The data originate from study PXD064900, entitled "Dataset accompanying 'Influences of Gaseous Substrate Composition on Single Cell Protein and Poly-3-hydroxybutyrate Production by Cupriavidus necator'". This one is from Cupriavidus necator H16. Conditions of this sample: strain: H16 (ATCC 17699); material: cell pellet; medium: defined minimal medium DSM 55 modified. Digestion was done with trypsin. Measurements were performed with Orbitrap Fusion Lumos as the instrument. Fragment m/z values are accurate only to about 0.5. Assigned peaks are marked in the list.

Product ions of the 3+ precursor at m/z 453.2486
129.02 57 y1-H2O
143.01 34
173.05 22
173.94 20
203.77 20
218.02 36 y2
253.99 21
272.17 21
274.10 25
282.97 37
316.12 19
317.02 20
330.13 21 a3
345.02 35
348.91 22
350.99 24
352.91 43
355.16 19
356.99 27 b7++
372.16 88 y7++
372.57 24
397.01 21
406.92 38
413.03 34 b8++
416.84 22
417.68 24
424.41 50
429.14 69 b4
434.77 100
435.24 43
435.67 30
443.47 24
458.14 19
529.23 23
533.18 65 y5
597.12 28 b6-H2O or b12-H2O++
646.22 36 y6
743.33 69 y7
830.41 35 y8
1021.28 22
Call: NKDAVSPLSDLAK (0.99)
Modifications: none | Elemental formula: C58H100N16O21 | Mass error: -0.7 ppm | Explained intensity: 41% | Protein match: 2-oxoglutarate dehydrogenase E1 component (odhA, Q59106) | Protein positions: 794-806 | Taxon: Cupriavidus necator | Residues whose order the peaks leave open: N1-A4, S9-L11, A12-K13